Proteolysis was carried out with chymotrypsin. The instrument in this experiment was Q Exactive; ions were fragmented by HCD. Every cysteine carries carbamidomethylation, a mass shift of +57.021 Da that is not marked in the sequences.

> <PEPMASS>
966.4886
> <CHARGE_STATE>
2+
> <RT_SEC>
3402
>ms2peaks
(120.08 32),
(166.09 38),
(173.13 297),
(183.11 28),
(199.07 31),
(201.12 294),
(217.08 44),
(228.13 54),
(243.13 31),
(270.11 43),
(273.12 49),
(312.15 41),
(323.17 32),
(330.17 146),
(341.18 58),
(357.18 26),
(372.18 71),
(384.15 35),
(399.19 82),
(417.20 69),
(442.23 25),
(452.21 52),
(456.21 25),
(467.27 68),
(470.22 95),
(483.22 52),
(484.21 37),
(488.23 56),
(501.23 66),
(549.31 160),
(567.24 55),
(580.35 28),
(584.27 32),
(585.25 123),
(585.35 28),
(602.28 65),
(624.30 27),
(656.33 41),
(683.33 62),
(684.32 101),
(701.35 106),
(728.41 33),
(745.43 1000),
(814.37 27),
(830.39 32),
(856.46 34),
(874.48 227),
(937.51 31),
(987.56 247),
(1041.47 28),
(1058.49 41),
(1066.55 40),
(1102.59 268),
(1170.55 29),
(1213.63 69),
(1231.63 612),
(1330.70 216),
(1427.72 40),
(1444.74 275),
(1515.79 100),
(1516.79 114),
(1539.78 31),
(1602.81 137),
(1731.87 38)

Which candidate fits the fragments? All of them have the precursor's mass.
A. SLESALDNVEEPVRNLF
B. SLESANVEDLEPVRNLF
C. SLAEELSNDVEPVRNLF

B

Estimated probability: 99%
Assignments:
166.09  y1
549.31  y4
745.43  y6
874.48  y7
987.56  y8
1102.59  y9
1231.63  y10
1330.70  y11
1444.74  y12
1515.79  y13
1602.81  y14
1731.87  y15
201.12  b2
330.17  b3
417.20  b4
488.23  b5
602.28  b6
701.35  b7
830.39  b8
1058.49  b10
1539.78  b14
728.41  y6-NH3
856.46  y7-H2O
1213.63  y10-H2O
1427.72  y12-NH3
183.11  b2-H2O
312.15  b3-H2O
399.19  b4-H2O
470.22  b5-H2O
584.27  b6-H2O
585.25  b6-NH3
683.33  b7-H2O
684.32  b7-NH3
1041.47  b10-NH3
173.13  a2
199.07  internal ES-H2O
217.08  internal ES
228.13  internal NL
243.13  internal LE
273.12  internal SAN
467.27  internal PVRN
580.35  internal PVRNL
120.08  imm(F)
1516.79  y13 13C